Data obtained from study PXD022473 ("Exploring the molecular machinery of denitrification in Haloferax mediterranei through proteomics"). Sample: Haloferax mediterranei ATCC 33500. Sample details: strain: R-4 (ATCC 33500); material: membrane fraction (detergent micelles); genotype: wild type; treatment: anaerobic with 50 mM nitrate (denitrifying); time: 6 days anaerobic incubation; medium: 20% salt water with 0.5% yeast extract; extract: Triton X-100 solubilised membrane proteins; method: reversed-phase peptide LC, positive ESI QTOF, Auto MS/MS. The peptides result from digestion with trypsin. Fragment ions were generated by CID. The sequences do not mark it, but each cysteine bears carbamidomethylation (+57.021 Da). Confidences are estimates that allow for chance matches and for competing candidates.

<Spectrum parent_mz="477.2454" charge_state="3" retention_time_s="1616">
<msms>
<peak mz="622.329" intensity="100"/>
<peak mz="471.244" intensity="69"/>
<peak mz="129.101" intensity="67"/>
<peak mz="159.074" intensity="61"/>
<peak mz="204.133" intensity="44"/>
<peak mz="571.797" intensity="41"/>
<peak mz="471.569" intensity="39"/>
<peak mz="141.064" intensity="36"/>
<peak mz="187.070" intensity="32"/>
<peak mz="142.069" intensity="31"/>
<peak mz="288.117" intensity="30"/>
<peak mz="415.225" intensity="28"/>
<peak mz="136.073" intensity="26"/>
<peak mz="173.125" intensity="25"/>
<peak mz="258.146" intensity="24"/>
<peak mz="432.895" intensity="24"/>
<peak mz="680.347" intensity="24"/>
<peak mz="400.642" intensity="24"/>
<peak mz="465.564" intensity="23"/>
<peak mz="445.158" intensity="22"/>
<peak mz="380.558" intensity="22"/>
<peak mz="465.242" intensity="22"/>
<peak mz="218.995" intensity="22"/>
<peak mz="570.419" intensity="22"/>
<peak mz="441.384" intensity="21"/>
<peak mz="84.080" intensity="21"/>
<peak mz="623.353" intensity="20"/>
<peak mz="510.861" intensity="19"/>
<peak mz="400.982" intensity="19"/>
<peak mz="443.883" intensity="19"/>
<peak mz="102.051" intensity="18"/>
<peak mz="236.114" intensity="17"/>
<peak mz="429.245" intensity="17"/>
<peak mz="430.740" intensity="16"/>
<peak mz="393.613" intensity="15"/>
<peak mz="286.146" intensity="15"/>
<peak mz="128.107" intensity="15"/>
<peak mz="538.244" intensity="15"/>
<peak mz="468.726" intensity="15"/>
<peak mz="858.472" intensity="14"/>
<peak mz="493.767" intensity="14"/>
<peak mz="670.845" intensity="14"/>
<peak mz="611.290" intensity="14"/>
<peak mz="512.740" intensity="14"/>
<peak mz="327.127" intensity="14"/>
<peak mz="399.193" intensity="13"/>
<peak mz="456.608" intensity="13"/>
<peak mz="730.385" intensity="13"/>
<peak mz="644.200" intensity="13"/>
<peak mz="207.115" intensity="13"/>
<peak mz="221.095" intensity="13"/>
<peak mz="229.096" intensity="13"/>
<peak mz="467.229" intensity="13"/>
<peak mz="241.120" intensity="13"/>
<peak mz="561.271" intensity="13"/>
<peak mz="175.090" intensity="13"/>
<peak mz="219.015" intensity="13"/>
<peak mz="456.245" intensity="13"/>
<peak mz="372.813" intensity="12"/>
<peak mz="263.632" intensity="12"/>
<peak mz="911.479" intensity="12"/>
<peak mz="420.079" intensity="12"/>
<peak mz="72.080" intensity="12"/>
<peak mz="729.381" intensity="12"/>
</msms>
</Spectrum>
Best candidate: ADTGVEKPADLEGK
Confidence in the match: 70%
Other possibilities: nothing close
Measured neutral mass: 1428.714 Da
Fragment ions: imm(V) at 72.080; imm(K-NH3) at 84.080; y1-H2O at 129.101; a2 at 159.074; b2 at 187.070; y2 at 204.133; int. TGV at 258.146; b3 at 288.117; b4-H2O at 327.127; y8++ at 429.245; parent-H2O+++ at 471.244; parent-NH3+++ at 471.569; y9++ at 493.767; y11++ at 571.797; y12++ at 622.329; y13-H2O++ at 670.845; y7 at 729.381